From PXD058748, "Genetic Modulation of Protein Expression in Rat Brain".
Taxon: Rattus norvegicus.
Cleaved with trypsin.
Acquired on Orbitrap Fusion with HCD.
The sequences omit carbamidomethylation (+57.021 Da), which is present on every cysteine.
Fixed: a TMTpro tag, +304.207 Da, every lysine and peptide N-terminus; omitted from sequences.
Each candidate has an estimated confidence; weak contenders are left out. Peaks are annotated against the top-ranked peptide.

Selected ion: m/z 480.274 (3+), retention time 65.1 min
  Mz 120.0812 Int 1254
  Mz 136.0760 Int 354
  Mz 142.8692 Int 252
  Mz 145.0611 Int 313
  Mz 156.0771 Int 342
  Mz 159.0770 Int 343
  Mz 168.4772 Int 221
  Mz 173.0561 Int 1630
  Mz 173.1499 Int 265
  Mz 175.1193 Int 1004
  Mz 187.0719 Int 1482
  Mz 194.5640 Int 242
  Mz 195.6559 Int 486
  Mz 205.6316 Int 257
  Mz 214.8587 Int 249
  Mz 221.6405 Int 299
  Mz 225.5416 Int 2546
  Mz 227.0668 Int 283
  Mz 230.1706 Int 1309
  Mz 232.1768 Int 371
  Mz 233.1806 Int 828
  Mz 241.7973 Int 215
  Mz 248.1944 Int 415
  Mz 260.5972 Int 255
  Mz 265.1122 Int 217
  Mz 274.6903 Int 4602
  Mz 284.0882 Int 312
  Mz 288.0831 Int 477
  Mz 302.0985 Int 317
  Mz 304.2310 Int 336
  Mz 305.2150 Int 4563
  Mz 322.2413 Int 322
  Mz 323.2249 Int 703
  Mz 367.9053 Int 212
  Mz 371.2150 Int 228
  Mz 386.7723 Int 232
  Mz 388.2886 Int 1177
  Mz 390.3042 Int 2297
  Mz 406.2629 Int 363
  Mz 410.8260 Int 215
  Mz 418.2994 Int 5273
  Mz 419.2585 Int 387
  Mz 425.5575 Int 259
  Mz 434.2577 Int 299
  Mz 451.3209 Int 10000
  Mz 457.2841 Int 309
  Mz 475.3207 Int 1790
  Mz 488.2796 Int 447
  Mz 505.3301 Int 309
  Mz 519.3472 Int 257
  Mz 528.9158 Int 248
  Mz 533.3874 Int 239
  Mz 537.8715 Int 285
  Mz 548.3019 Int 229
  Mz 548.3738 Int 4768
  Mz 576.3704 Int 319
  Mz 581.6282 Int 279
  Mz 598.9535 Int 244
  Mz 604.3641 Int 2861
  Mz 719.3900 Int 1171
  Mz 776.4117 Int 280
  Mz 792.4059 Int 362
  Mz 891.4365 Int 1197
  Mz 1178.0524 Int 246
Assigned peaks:
- 145.0611: internal DG-CO
- 159.0770: internal GE-CO
- 173.0561: internal DG
- 187.0719: internal GE
- 274.6903: y2(2+)
- 284.0882: internal GED-H2O
- 288.0831: internal DGD
- 302.0985: internal GED
- 305.2150: whole tag
- 390.3042: a1
- 418.2994: b1
- 451.3209: y1
- 475.3207: b2
- 548.3738: y2
- 576.3704: a3
- 604.3641: b3
- 719.3900: b4
- 776.4117: b5
- 891.4365: b6
Possible peptides:
  IGEDGDPK (0.99)
PTMs: only the fixed ones; Formula: C50[13C]14H105N11[15N]4O21; Matched intensity: 69%; Backbone bonds with an ion: 7 of 7; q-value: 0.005; Protein: RWD domain-containing protein 4 (Rwdd4, Q569B7); Protein positions: 36-43; Neutral mass: 1437.800 Da; Residues the ladder does not order: none